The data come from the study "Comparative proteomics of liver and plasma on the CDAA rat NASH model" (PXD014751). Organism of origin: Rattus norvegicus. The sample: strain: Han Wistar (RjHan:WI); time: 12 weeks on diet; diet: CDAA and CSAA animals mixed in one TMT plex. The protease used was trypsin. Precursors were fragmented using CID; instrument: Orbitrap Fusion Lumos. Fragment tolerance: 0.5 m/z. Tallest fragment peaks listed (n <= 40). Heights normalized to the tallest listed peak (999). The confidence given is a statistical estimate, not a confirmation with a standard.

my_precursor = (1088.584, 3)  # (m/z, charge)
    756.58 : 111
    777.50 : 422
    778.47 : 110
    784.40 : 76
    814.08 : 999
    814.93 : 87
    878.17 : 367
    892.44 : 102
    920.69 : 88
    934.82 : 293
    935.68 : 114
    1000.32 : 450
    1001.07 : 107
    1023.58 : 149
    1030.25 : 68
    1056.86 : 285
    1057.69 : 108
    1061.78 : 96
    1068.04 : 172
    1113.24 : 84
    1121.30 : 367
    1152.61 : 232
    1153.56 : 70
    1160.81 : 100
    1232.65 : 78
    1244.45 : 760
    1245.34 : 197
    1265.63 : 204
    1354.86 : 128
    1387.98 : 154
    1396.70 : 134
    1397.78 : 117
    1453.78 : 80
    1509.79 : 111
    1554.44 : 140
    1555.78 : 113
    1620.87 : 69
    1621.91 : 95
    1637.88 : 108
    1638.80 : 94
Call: [TMT6plex]-LNVVEQEK[TMT6plex]IDQLMIEMDGTENK[TMT6plex]
Confidence in the match: 0.99
Modifications: a TMT 6/10/11-plex tag on the N-terminus, a TMT 6/10/11-plex tag on K8 and a TMT 6/10/11-plex tag on K22
Matched intensity: 77%
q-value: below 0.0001
Neutral mass: 3262.730 Da
Order not shown by the fragments: L1-V3, V4-E5, Q6-D10, G18-E20, N21-K22
Matched peaks:
    756.58 : 111 = b9^2+ or a5
    777.50 : 422 = y5
    778.47 : 110 = y5 isotope
    784.40 : 76 = b5
    814.08 : 999 = b10^2+
    814.93 : 87 = none
    878.17 : 367 = b11^2+
    892.44 : 102 = y6
    920.69 : 88 = none
    934.82 : 293 = b12^2+
    935.68 : 114 = none
    1000.32 : 450 = b13^2+
    1001.07 : 107 = none
    1023.58 : 149 = y7
    1030.25 : 68 = none
    1056.86 : 285 = b14^2+
    1057.69 : 108 = none
    1061.78 : 96 = none
    1068.04 : 172 = none
    1113.24 : 84 = none
    1121.30 : 367 = b15^2+
    1152.61 : 232 = y8
    1153.56 : 70 = y8 isotope
    1160.81 : 100 = none
    1232.65 : 78 = none
    1244.45 : 760 = b17^2+
    1245.34 : 197 = none
    1265.63 : 204 = y9
    1354.86 : 128 = y19^2+
    1387.98 : 154 = b20^2+
    1396.70 : 134 = y10
    1397.78 : 117 = y10 isotope
    1453.78 : 80 = none
    1509.79 : 111 = y11
    1554.44 : 140 = none
    1555.78 : 113 = none
    1620.87 : 69 = y12-17
    1621.91 : 95 = none
    1637.88 : 108 = y12
    1638.80 : 94 = y12 isotope